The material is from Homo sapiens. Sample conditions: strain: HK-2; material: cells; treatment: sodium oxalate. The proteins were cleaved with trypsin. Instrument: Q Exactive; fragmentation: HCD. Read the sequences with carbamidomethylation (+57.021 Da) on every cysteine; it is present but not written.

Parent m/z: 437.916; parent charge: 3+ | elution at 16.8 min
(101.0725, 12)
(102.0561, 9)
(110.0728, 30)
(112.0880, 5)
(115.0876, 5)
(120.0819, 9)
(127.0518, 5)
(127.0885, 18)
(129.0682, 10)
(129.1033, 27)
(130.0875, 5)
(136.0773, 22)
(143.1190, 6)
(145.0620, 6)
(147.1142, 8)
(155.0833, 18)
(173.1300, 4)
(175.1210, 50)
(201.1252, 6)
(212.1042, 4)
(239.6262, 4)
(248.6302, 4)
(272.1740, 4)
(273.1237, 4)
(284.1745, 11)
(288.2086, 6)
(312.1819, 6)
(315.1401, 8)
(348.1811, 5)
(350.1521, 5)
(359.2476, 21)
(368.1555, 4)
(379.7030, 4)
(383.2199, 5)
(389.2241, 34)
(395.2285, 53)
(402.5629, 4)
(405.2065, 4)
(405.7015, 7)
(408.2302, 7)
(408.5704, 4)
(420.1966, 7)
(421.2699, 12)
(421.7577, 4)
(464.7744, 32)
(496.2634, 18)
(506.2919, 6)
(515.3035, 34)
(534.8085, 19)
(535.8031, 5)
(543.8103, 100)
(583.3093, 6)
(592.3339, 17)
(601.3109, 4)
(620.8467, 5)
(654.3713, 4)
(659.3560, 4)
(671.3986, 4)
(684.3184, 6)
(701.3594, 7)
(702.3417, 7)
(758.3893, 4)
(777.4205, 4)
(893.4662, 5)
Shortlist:
- AGPGTSGLAATRPR [firm, 99%]
Elemental formula: C54H94N20O18
Matched intensity: 46%
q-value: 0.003
Protein match: Tumor necrosis factor alpha-induced protein 2 (TNFAIP2, Q03169)
Peptide ends: one end was not made by the enzyme
Identified fragments: 101.0725 is a2+ | 112.0880 is Imm-R-NH3 | 129.0682 is b2+ | 175.1210 is y1+ | 212.1042 is GPG internal | 272.1740 is y2+ | 395.2285 is y12+++ | 464.7744 is y9++ | 506.2919 is y10-H2O++ | 515.3035 is y10++ | 534.8085 is y11-H2O++ | 543.8103 is y11++ | 592.3339 is y12++ | 620.8467 is y13++ | 654.3713 is y6-NH3+ | 671.3986 is y6+